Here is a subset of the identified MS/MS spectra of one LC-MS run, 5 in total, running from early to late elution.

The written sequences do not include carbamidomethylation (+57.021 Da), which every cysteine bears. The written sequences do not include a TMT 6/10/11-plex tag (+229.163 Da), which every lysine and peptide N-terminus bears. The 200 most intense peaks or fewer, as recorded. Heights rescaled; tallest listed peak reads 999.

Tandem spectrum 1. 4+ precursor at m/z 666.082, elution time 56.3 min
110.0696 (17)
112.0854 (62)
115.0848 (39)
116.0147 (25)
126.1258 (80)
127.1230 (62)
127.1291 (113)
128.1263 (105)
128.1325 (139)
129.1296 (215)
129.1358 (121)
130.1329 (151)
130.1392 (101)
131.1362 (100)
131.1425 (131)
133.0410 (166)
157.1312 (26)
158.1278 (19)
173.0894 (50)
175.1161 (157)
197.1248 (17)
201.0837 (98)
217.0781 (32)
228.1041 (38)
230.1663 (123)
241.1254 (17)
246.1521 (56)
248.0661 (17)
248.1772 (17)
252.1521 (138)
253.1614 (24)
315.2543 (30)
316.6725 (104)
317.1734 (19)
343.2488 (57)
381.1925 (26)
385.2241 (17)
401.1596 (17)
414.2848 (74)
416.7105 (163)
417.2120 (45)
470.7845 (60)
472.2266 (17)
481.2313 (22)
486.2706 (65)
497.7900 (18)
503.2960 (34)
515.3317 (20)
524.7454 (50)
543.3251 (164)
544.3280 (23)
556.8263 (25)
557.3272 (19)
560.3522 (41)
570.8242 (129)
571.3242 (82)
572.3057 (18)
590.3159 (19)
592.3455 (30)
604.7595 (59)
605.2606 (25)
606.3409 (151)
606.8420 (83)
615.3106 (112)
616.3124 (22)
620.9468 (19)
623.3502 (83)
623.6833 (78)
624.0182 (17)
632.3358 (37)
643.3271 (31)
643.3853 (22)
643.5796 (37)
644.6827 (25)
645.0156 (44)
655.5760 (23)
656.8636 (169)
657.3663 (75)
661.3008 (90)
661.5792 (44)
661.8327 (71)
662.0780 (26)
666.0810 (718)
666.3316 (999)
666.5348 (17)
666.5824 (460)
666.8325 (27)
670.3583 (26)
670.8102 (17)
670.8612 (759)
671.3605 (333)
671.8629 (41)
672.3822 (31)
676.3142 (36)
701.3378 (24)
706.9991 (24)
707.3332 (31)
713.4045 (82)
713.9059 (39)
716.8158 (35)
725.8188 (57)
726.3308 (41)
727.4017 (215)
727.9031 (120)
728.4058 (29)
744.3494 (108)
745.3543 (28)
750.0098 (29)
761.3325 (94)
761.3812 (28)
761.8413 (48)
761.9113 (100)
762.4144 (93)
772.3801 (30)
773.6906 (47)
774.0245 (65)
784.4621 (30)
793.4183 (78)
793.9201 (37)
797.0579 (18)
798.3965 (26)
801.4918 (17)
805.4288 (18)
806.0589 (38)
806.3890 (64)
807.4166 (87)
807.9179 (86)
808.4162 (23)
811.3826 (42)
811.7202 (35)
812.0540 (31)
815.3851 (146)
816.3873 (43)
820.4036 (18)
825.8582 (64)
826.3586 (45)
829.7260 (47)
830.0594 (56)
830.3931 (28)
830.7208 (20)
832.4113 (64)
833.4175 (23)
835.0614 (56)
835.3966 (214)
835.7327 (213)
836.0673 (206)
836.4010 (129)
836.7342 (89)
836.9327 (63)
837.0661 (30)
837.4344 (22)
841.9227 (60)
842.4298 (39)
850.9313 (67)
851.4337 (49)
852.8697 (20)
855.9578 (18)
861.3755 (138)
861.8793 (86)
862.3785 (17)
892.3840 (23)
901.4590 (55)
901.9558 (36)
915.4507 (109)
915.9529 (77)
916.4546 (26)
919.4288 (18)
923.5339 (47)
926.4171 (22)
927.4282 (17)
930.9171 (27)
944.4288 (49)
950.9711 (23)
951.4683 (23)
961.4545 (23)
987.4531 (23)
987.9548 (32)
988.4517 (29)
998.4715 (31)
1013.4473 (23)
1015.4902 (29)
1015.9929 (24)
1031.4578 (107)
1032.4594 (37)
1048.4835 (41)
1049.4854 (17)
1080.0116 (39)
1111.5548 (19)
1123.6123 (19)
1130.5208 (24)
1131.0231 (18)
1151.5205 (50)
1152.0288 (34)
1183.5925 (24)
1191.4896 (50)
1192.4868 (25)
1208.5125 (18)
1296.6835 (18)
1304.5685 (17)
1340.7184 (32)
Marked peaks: immonium R-NH3 (112.09) | reporter (126.13) | reporter (127.12) | reporter (127.13) | reporter (128.13) | reporter (128.13) | reporter (129.13) | reporter (129.14) | reporter (130.13) | reporter (130.14) | reporter (131.14) | reporter (131.14) | immonium C(cam) (133.04) | int. AE-CO (173.09) | y1+ (175.12) | int. AE (201.08) | int. SE (217.08) | intact tag (230.17) | y2+ (246.15) | int. CS (248.07) | y4++ (252.15) | a1+ (315.25) | y5++ (316.67) | y5++ isotope (317.17) | b1+ (343.25) | y6++ (381.19) | y3-NH3+ (385.22) | int. AEAE (401.16) | b2+ (414.28) | y7++ (416.71) | y7++ isotope (417.21) | b6++ (470.78) | y8-H2O++ (472.23) | y8++ (481.23) | y4-NH3+ (486.27) | b7-NH3++ (497.79) | y4+ (503.30) | a3+ (515.33) | y9++ (524.75) | b3+ (543.33) | b3+ isotope (544.33) | b8++ (570.82) | b8++ isotope (571.32) | y10++ (604.76) | y10++ isotope (605.26) | b9++ (606.34) | b9++ isotope (606.84) | y5-NH3+ (615.31) | y5-NH3+ isotope (616.31) | y5+ (632.34) | y11++ (661.30) | precursor-H2O++++ (661.58) | precursor-H2O++++ isotope (661.83) | precursor-H2O++++ 2nd isotope (662.08) | precursor++++ (666.08) | precursor++++ isotope (666.33) | precursor++++ 2nd isotope (666.58) | precursor++++ 3rd isotope (666.83) | b10++ (670.86) | b10++ isotope (671.36) | b10++ 2nd isotope (671.86) | y18+++ (707.00) | y18+++ isotope (707.33) | y12-H2O++ (716.82) | y12++ (725.82) | b11++ (727.40) | b11++ isotope (727.90) | b11++ 2nd isotope (728.41) | y6-NH3+ (744.35) | y6-NH3+ isotope (745.35) | y19+++ (750.01) | y13++ (761.33) | y6+ (761.38) | y20+++ (773.69) | y20+++ isotope (774.02) | b5+ (784.46) | b19+++ (806.06) | b19+++ isotope (806.39) | b12++ (807.42) | b12++ isotope (807.92) | b12++ 2nd isotope (808.42) | y7-NH3+ (815.39) | y7-NH3+ isotope (816.39) | y14++ (825.86) | y14++ isotope (826.36) | y7+ (832.41) | y7+ isotope (833.42) | b13-H2O++ (841.92) | b13-H2O++ isotope (842.43) | b13++ (850.93) | b13++ isotope (851.43) | y15-NH3++ (852.87) | y15++ (861.38) | y15++ isotope (861.88) | y15++ 2nd isotope (862.38) | b14++ (915.45) | b14++ isotope (915.95) | b14++ 2nd isotope (916.45) | b6-NH3+ (923.53) | y16-NH3++ (930.92) | y8-NH3+ (944.43) | b15++ (950.97) | b15++ isotope (951.47) | y8+ (961.45) | y17-NH3++ (987.45) | y17-NH3++ isotope (987.95) | y17-NH3++ 2nd isotope (988.45) | b16++ (1015.49) | b16++ isotope (1015.99) | y9-NH3+ (1031.46) | y9-NH3+ isotope (1032.46) | y9+ (1048.48) | y9+ isotope (1049.49) | b17++ (1080.01) | b8-NH3+ (1123.61) | y20-NH3++ (1151.52) | y20-NH3++ isotope (1152.03) | y10-NH3+ (1191.49) | y10-NH3+ isotope (1192.49) | y10+ (1208.51) | y11-NH3+ (1304.57) | b10+ (1340.72)
Top candidate: LAEQLRAEAELCSEAEETRAR
Confidence in the match: 99%
Other candidates: none found
Share of listed intensity explained: 76% | Observed mass: 2660.299 Da

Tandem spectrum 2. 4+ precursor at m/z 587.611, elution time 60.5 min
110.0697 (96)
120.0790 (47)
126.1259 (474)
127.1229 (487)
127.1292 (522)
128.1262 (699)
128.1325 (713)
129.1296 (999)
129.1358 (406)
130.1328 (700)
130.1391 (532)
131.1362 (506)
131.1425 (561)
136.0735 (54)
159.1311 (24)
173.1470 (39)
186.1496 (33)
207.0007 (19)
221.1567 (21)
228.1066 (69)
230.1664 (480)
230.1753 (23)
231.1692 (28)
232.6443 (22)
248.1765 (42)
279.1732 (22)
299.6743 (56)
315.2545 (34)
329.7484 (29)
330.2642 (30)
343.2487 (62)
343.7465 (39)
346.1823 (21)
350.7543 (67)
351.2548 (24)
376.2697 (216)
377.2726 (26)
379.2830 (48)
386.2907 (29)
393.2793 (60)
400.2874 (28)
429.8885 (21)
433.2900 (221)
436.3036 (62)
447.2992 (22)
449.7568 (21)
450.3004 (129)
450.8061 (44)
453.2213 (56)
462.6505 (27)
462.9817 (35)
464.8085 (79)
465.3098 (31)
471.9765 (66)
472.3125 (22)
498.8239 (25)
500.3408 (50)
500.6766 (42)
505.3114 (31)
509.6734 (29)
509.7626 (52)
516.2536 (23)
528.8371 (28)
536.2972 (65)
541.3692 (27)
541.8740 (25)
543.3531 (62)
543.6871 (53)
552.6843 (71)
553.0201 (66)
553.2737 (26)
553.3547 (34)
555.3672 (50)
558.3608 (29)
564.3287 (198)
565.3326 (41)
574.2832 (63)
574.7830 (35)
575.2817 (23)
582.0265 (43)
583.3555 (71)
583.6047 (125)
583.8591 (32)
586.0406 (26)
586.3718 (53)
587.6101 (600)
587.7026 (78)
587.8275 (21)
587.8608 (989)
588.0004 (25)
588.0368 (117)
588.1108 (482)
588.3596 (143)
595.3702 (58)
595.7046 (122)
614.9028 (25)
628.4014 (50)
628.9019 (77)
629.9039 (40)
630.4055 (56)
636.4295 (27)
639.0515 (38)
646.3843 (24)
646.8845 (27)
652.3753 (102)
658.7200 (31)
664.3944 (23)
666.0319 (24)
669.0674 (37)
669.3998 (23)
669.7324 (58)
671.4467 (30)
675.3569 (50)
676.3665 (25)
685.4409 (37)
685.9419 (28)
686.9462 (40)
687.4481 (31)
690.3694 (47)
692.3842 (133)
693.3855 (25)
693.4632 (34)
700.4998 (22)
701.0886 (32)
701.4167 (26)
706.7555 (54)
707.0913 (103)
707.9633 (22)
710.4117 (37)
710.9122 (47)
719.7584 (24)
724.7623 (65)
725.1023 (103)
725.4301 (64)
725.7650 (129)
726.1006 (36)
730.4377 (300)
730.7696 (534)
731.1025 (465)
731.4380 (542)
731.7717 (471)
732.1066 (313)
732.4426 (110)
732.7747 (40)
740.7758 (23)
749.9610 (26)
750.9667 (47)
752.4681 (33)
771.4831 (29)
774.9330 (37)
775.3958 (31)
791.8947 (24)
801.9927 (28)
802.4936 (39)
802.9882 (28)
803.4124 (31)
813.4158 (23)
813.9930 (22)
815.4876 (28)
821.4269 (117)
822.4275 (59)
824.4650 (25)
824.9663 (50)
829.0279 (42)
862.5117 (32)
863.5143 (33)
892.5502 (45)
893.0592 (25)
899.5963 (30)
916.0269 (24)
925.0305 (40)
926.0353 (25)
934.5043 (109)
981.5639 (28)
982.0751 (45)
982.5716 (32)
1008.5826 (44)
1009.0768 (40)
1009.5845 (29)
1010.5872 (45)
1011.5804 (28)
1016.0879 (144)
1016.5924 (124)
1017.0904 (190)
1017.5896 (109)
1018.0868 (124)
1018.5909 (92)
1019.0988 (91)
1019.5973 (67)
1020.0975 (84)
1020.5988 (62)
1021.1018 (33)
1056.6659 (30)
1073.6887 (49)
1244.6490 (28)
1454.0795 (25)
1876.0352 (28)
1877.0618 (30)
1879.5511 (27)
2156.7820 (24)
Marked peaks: reporter (126.13) | reporter (127.12) | reporter (127.13) | reporter (128.13) | reporter (128.13) | reporter (129.13) | reporter (129.14) | reporter (130.13) | reporter (130.14) | reporter (131.14) | reporter (131.14) | intact tag (230.17) | intact tag isotope (231.17) | a1+ (315.25) | b1+ (343.25) | b2++ (350.75) | b2++ isotope (351.25) | y1+ (376.27) | y1+ isotope (377.27) | b3++ (400.29) | y2+ (433.29) | b4++ (464.81) | b4++ isotope (465.31) | b6+++ (471.98) | b6+++ isotope (472.31) | b7+++ (509.67) | b5++ (528.84) | b8+++ (552.68) | b8+++ isotope (553.02) | b8+++ 2nd isotope (553.35) | y3+ (564.33) | y3+ isotope (565.33) | precursor-NH3++++ (583.36) | precursor-NH3++++ isotope (583.60) | precursor-NH3++++ 2nd isotope (583.86) | precursor++++ (587.61) | precursor++++ isotope (587.86) | precursor++++ 2nd isotope (588.11) | precursor++++ 3rd isotope (588.36) | b9+++ (595.37) | b9+++ isotope (595.70) | b10+++ (639.05) | y7++ (646.38) | y7++ isotope (646.88) | y11+++ (669.07) | y11+++ isotope (669.40) | y4-NH3+ (675.36) | y4-NH3+ isotope (676.37) | y4+ (692.38) | y4+ isotope (693.39) | b2+ (700.50) | y8++ (710.41) | y8++ isotope (710.91) | y9++ (774.93) | y5-H2O+ (803.41) | y5+ (821.43) | y5+ isotope (822.43) | y10++ (824.47) | b9++ (892.55) | b9++ isotope (893.06) | y6+ (934.50) | b5+ (1056.67)
Top candidate: LKVEQKLEQMGK
Confidence in the match: 99%
Other candidates: none found
Share of listed intensity explained: 58% | Observed mass: 2346.415 Da

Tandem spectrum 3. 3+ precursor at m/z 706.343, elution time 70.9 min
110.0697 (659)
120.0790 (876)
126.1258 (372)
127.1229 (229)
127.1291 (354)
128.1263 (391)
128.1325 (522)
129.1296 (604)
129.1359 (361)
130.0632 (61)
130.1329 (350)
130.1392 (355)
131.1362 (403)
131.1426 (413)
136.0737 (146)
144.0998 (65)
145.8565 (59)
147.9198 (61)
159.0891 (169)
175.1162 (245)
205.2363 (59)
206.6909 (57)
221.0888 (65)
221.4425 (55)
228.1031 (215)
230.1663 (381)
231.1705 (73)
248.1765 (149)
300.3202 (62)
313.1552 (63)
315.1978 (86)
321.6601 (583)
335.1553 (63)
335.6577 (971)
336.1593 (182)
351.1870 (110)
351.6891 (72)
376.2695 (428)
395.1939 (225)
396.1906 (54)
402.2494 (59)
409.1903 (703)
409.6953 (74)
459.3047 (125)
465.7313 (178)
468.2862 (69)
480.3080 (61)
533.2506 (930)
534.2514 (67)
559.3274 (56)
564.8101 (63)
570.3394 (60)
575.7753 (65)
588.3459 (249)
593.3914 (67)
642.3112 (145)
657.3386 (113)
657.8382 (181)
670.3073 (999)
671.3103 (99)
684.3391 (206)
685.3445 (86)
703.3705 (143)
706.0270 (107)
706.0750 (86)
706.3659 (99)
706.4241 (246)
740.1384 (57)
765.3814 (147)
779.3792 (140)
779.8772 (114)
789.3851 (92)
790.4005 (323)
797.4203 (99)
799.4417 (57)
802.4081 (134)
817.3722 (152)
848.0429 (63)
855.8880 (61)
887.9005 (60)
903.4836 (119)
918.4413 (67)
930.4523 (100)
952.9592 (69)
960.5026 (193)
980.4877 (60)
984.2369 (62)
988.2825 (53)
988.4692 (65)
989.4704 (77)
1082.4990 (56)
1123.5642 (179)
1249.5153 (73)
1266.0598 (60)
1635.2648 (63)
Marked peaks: immonium H (110.07) | immonium F (120.08) | reporter (126.13) | reporter (127.12) | reporter (127.13) | reporter (128.13) | reporter (128.13) | reporter (129.13) | reporter (129.14) | reporter (130.13) | reporter (130.14) | reporter (131.14) | reporter (131.14) | immonium Y (136.07) | int. YG (221.09) | intact tag (230.17) | intact tag isotope (231.17) | b4++ (335.66) | b4++ isotope (336.16) | y1+ (376.27) | b5++ (409.19) | b5++ isotope (409.70) | y2-CH4SO+ (459.30) | b6++ (465.73) | b3+ (533.25) | b3+ isotope (534.25) | b8++ (575.78) | y3-CH4SO+ (588.35) | y9-NH3++ (642.31) | b4+ (670.31) | b4+ isotope (671.31) | y4-CH4SO+ (703.37) | y5-CH4SO+ (790.40) | b5+ (817.37) | y6-CH4SO+ (903.48) | b6+ (930.45) | y7-CH4SO+ (960.50) | y8-CH4SO+ (1123.56)
Top candidate: GMDHFLYGLSDEM(ox)K
Confidence in the match: 90%
Other candidates: none found
Share of listed intensity explained: 69% | Observed mass: 2116.007 Da

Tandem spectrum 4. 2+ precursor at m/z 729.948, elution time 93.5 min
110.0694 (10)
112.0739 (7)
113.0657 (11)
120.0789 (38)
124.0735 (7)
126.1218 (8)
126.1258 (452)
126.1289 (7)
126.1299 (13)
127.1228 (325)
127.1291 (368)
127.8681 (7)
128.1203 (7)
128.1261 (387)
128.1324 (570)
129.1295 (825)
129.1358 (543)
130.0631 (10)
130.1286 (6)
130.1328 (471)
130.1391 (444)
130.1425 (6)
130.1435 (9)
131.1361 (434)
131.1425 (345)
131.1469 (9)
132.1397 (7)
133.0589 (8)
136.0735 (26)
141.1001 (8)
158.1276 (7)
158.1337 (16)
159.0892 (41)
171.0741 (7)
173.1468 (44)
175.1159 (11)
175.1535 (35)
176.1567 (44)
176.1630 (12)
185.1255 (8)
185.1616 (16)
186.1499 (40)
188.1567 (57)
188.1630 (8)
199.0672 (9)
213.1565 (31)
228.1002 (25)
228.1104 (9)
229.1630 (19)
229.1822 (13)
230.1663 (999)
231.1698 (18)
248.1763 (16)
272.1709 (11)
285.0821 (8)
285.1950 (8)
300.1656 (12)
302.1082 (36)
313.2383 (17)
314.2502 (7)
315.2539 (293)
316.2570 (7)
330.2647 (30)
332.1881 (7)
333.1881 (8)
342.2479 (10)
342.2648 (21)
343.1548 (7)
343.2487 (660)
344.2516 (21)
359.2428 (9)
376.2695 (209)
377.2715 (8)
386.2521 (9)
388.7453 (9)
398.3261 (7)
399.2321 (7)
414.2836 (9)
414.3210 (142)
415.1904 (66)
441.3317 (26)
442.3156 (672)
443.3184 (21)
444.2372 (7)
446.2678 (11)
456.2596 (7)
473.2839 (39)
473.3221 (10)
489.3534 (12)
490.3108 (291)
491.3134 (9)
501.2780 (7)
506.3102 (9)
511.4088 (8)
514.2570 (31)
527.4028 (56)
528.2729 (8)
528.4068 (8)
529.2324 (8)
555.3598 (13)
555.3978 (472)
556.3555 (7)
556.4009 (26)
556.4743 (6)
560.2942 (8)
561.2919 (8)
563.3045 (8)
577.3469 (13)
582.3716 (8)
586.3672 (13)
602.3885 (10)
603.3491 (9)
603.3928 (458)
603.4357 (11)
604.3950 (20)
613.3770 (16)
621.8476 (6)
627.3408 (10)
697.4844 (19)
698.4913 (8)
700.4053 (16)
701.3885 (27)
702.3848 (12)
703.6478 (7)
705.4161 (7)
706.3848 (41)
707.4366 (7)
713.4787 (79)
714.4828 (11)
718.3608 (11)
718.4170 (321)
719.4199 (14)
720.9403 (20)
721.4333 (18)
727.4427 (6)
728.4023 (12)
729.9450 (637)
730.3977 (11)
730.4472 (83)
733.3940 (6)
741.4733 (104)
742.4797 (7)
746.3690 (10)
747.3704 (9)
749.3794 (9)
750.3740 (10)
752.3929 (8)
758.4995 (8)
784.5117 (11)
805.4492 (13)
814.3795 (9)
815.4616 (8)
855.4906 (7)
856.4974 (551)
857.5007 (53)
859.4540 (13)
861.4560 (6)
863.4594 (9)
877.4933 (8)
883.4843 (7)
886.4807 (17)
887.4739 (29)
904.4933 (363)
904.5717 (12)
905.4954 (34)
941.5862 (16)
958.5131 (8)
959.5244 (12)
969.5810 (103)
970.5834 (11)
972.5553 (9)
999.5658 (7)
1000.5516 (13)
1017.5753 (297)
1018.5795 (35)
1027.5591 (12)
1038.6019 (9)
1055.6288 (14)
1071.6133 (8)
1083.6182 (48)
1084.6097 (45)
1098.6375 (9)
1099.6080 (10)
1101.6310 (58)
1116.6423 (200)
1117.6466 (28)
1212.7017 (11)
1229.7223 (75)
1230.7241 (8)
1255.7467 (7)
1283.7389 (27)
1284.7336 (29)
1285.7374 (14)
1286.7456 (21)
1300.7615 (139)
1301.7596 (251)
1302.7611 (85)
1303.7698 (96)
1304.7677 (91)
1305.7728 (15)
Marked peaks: reporter (126.12) | reporter (126.13) | reporter (126.13) | reporter (126.13) | reporter (127.12) | reporter (127.13) | reporter (128.13) | reporter (128.13) | reporter (129.13) | reporter (129.14) | reporter (130.13) | reporter (130.13) | reporter (130.14) | reporter (130.14) | reporter (130.14) | reporter (131.14) | reporter (131.14) | reporter (131.15) | reporter isotope (132.14) | immonium W (159.09) | int. VL-CO (185.16) | int. VL (213.16) | intact tag (230.17) | intact tag isotope (231.17) | int. LW-CO (272.17) | int. LW (300.17) | int. WD (302.11) | a1+ (315.25) | a1+ isotope (316.26) | int. DIN (343.15) | b1+ (343.25) | b1+ isotope (344.25) | y1-NH3+ (359.24) | y1+ (376.27) | y1+ isotope (377.27) | int. VLW (399.23) | a2+ (414.32) | int. LWD (415.19) | b2+ (442.32) | b2+ isotope (443.32) | y5-NH3++ (444.24) | y2-NH3+ (473.28) | y2+ (490.31) | y2+ isotope (491.31) | int. VLWD (514.26) | a3+ (527.40) | int. LWDI (528.27) | a3+ isotope (528.41) | int. WDIN (529.23) | b3+ (555.40) | b3+ isotope (556.40) | y3-NH3+ (586.37) | y3+ (603.39) | y3+ isotope (604.40) | y4-H2O+ (700.41) | y4-NH3+ (701.39) | a4+ (713.48) | a4+ isotope (714.48) | y4+ (718.42) | y4+ isotope (719.42) | precursor-H2O++ (720.94) | precursor++ (729.95) | precursor++ isotope (730.45) | b4+ (741.47) | b4+ isotope (742.48) | b5+ (856.50) | b5+ isotope (857.50) | y5-H2O+ (886.48) | y5-NH3+ (887.47) | y5+ (904.49) | y5+ isotope (905.50) | a6+ (941.59) | b6+ (969.58) | b6+ isotope (970.58) | y6-H2O+ (999.57) | y6-NH3+ (1000.55) | y6+ (1017.58) | y6+ isotope (1018.58) | a7+ (1055.63) | b7+ (1083.62) | y7-H2O+ (1098.64) | y7-NH3+ (1099.61) | y7+ (1116.64) | y7+ isotope (1117.65)
Top candidate: LVLWDINK
Confidence in the match: 99%
Other candidates: none found
Share of listed intensity explained: 85% | Observed mass: 1457.881 Da

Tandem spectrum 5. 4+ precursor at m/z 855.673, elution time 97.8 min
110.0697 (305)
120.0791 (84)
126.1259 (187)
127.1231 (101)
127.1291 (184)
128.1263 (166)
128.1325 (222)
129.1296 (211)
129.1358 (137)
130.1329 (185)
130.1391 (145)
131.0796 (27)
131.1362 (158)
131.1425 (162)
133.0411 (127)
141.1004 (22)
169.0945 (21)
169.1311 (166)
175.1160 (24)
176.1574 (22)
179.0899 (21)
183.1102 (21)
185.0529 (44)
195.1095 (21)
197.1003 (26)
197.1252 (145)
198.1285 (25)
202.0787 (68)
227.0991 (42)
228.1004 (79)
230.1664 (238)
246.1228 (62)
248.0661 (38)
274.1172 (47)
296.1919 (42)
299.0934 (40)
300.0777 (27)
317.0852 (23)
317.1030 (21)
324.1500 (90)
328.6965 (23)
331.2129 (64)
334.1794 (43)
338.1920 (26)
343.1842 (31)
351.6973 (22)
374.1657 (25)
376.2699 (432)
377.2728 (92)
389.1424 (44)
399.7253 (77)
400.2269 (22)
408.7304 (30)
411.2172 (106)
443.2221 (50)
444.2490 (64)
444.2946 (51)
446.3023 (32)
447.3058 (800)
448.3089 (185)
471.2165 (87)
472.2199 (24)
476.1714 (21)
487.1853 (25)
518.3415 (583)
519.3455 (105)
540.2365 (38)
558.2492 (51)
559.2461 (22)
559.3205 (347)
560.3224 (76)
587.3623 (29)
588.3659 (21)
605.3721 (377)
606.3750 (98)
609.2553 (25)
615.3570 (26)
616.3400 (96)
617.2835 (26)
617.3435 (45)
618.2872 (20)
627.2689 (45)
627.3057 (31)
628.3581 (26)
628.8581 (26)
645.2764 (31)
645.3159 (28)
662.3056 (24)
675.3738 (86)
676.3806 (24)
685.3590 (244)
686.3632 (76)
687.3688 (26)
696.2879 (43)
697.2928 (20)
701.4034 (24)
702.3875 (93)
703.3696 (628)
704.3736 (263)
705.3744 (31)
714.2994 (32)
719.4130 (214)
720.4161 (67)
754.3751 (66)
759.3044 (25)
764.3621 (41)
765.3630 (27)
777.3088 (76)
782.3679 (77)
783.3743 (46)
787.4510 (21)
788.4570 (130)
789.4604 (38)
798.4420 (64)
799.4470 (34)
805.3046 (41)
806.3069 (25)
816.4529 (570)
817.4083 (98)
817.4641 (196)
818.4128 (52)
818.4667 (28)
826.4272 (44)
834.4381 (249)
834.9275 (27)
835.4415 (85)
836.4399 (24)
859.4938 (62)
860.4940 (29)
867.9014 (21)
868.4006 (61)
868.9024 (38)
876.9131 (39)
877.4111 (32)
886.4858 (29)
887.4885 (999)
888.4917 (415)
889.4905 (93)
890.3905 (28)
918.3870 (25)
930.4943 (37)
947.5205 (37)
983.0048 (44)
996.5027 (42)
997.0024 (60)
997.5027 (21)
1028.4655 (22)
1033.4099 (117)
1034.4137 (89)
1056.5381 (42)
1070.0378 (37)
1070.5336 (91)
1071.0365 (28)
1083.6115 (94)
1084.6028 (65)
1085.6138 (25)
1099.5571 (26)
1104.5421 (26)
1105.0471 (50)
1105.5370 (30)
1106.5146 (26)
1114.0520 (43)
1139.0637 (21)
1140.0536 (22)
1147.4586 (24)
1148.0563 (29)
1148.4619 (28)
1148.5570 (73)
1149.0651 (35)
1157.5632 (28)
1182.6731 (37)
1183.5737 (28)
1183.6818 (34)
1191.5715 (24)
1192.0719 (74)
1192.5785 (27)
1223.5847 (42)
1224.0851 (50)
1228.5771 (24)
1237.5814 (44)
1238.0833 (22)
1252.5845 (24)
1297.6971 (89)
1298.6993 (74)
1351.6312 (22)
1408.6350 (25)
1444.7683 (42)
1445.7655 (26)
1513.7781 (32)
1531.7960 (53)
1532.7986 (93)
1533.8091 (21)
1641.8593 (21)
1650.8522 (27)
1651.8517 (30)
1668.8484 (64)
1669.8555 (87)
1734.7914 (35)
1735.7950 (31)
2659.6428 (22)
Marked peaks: immonium H (110.07) | immonium F (120.08) | reporter (126.13) | reporter (127.12) | reporter (127.13) | reporter (128.13) | reporter (128.13) | reporter (129.13) | reporter (129.14) | reporter (130.13) | reporter (130.14) | reporter (131.14) | reporter (131.14) | immonium C(cam) (133.04) | int. AP-CO (141.10) | int. AP (169.09) | int. PV-CO (169.13) | int. PP (195.11) | int. PV (197.13) | int. PV isotope (198.13) | int. NS (202.08) | int. PE (227.10) | intact tag (230.17) | int. CL-CO (246.12) | int. SC (248.07) | int. CL (274.12) | int. PVV (296.19) | int. DNS-H2O (299.09) | int. DNS (317.10) | int. PPE (324.15) | b1+ (331.21) | y5-NH3++ (351.70) | int. PEF (374.17) | y1+ (376.27) | y1+ isotope (377.27) | int. CLD (389.14) | int. PVVD (411.22) | b2+ (444.29) | y2+ (447.31) | y2+ isotope (448.31) | int. PPEF (471.22) | int. PPEF isotope (472.22) | int. SCLD (476.17) | int. DFSH (487.19) | y3+ (518.34) | y3+ isotope (519.35) | int. PPEFS (558.25) | b3+ (559.32) | b3+ isotope (560.32) | y4-H2O+ (587.36) | y4-H2O+ isotope (588.37) | y4+ (605.37) | y4+ isotope (606.38) | b4+ (616.34) | b4+ isotope (617.34) | int. PPEFSS (645.28) | int. PVVDFS (645.32) | a5+ (675.37) | a5+ isotope (676.38) | b5-H2O+ (685.36) | b5-H2O+ isotope (686.36) | b5-H2O+ 2nd isotope (687.37) | y5-H2O+ (701.40) | y5-NH3+ (702.39) | b5+ (703.37) | b5+ isotope (704.37) | b5+ 2nd isotope (705.37) | y5+ (719.41) | y5+ isotope (720.42) | a6+ (788.46) | a6+ isotope (789.46) | b6-H2O+ (798.44) | b6-H2O+ isotope (799.45) | b6+ (816.45) | y6-NH3+ (817.41) | y6-NH3+ isotope (818.41) | y6+ (834.44) | b14++ (834.93) | y6+ isotope (835.44) | y6+ 2nd isotope (836.44) | a7+ (859.49) | a7+ isotope (860.49) | y14-NH3++ (867.90) | b7+ (887.49) | b7+ isotope (888.49) | b7+ 2nd isotope (889.49) | y7-NH3+ (930.49) | y7+ (947.52) | b17++ (996.50) | b17++ isotope (997.00) | b17++ 2nd isotope (997.50) | b18++ (1070.04) | b18++ isotope (1070.53) | b18++ 2nd isotope (1071.04) | b9+ (1083.61) | b19-H2O++ (1104.54) | b19-H2O++ isotope (1105.05) | b20-H2O++ (1148.06) | b20-H2O++ isotope (1148.56) | b20-H2O++ 2nd isotope (1149.07) | b10+ (1182.67) | b10+ isotope (1183.68) | b11+ (1297.70) | b11+ isotope (1298.70) | b12+ (1444.77) | b12+ isotope (1445.77) | b13-H2O+ (1513.78) | b13+ (1531.80) | b13+ isotope (1532.80) | b13+ 2nd isotope (1533.81) | b14-H2O+ (1650.85) | b14-H2O+ isotope (1651.85) | b14+ (1668.85) | b14+ isotope (1669.86) | y14-NH3+ (1734.79) | y14-NH3+ isotope (1735.80)
Top candidate: TLDGSLAPVVDFSHPPEFSSCLDNSAAK
Confidence in the match: 99%
Other candidates: none found
Share of listed intensity explained: 81% | Observed mass: 3418.663 Da

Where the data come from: Material from Mus musculus was analysed. Conditions of this sample: run type: fraction series; material: striatum; mixed conditions: vehicle + L-dopa and sitagliptin + L-dopa; fraction: fraction 03. Proteins were proteolysed with trypsin. Recorded with HCD fragmentation (instrument: Orbitrap Exploris 240).